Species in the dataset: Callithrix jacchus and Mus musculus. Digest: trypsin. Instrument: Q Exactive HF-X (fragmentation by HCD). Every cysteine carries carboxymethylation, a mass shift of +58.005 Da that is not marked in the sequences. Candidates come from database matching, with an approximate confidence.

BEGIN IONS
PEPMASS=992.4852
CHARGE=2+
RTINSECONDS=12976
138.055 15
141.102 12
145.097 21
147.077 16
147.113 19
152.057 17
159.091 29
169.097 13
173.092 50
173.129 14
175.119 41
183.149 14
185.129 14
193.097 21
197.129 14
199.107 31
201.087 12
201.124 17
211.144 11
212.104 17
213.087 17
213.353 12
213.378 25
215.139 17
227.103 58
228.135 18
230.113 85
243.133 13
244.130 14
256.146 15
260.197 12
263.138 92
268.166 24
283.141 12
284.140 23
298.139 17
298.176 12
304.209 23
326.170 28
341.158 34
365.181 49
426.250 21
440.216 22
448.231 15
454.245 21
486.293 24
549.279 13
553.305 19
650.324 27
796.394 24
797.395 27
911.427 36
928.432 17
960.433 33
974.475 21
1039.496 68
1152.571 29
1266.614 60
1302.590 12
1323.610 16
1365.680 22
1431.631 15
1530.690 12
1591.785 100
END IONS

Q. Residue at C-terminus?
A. R (arginine).

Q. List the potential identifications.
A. TAGYPEVNIQNFTTSWR
Confidence: very strong
Competing matches: none

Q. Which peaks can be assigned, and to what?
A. y1 +R = 175.119 | y3 +SW = 448.231 | y4 +T = 549.279 | y5 +T = 650.324 | y6 +F = 797.395 | y7 +N = 911.427 | y8 +Q = 1039.496 | y9 +I = 1152.571 | y10 +N = 1266.614 | y11 +V = 1365.680 | y13 +PE = 1591.785 | y13^2 = 796.394 | b2 +TA = 173.092 | b3 +G = 230.113 | b3-H2O = 212.104 | b9-NH3 = 928.432 | a2 = 145.097 | int. PE-CO = 199.107 | int. PE = 227.103 | int. NI = 228.135 | int. PEV = 326.170 | int. PEVN = 440.216 | imm W = 159.091